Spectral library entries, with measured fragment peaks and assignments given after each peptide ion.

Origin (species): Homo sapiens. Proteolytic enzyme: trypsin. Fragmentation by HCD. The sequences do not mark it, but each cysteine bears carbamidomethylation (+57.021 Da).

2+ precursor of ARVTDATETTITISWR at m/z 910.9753
126.055 16
129.102 53
130.065 7
133.043 11
133.086 11
136.076 22
138.055 33
144.065 9
158.092 7 y1-NH3
159.092 16 imm W
167.034 12
168.066 13
175.119 48 y1
179.034 7
186.076 15
186.123 9
197.044 9
200.139 8
204.086 24
211.119 40 b2-NH3
226.118 8
228.147 14 b2
237.135 6
246.126 10 internal SW-CO
274.092 26
274.119 11 internal SW
292.101 9
310.187 8 b3-NH3
344.171 12 y2-NH3
431.203 18 y3-NH3
448.230 17 y3
505.749 9
514.752 9 b10-H2O 2+
543.289 100 b5
561.312 8 y4
600.378 16
662.367 13 y5
775.443 7 y6
844.418 16 b8
867.452 7
876.487 8 y7
888.965 62
892.518 20
893.484 12
901.972 34 p-H2O 2+
977.541 17 y8
1046.508 12 b10
1106.580 12 y9
1159.584 7 b11
1184.653 30
1207.628 20 y10
1234.628 7
1242.632 8 b12-H2O
1260.650 15 b12
1278.668 85 y11
1345.740 7
1373.722 7 b13
1393.689 14 y12
1460.764 10 b14
1494.747 15 y13
1495.778 9
1593.798 17 y14
1618.831 7 a15
1646.827 7 b15
Confidence: almost certain

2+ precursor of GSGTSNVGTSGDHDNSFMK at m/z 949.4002
129.102 5 y1-H2O
130.086 4 y1-NH3
147.112 8 y1
202.081 4 b3
278.152 13 y2
285.118 2 b4-H2O
303.128 6 b4
354.139 4
372.149 7 b5-H2O
425.220 5 y3
451.153 9
468.182 5
469.165 17
486.191 5 b6-H2O
487.178 10 b6-NH3
504.201 4 b6
512.252 6 y4
523.220 2
540.239 2
541.241 4
550.225 8
558.249 6
567.248 5
568.234 20
575.277 5 a7
585.262 12 b7-H2O
586.247 19 b7-NH3
603.270 19 b7
626.295 19 y5
643.264 4 b8-NH3
648.268 5 y12 2+
697.804 4 y13 2+
741.318 10 y6
744.322 4
746.319 2
754.822 8 y14 2+
789.327 4 y15-H2O 2+
798.338 13 y15 2+
839.851 2 y16-H2O 2+
848.862 4 y16 2+
868.363 4 y17-H2O 2+
877.371 9 y17 2+
878.377 23 y7
923.374 4
931.385 10
931.885 16
940.393 33 p-H2O 2+
993.405 5 y8
1050.418 14 y9
1137.462 23 y10
1138.449 9
1139.466 4 b13-H2O
1149.416 4
1238.505 17 y11
1272.508 9 b14
1277.521 14 y12-H2O
1295.529 100 y12
1376.589 4 y13-H2O
1394.595 19 y13
1508.670 7
1509.650 2
1595.672 5 y15
1620.649 5 b17
1751.700 4 b18
Confidence: almost certain

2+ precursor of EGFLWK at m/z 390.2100
110.071 2
120.081 70 imm F
129.102 10 y1-H2O
130.065 2
130.086 19 y1-NH3
132.080 3
141.066 5
141.102 5
147.113 34 y1
149.023 33
158.060 2
159.077 1 a2
159.091 26 imm W
159.113 2
167.034 5
169.061 13 b2-H2O
170.060 8
175.119 9
177.102 7 internal GF-CO
185.092 4
187.071 2 b2
187.087 2
199.180 9
205.097 2 internal GF
227.175 3
233.165 8 internal FL-CO
261.160 2 internal FL
270.159 5
272.175 7 internal LW-CO
284.009 7
288.134 10
288.170 20
289.991 3
297.176 5 y4 2+
298.154 11
299.162 2
300.170 11 internal LW
301.990 6
305.985 3
313.024 2
315.181 6 y2-H2O
316.129 6 b3-H2O
316.165 23 y2-NH3
318.180 2 internal GFL
333.192 100 y2
344.001 6
345.962 3
401.218 5
414.253 4
425.261 1
429.212 1 b4-H2O
440.779 1
446.275 37 y3
462.282 3
470.795 26
518.828 1
524.328 2
527.337 21
593.344 10 y4
615.291 4 b5-H2O
650.365 7 y5
663.403 1
766.474 3
810.470 2
Confidence: almost certain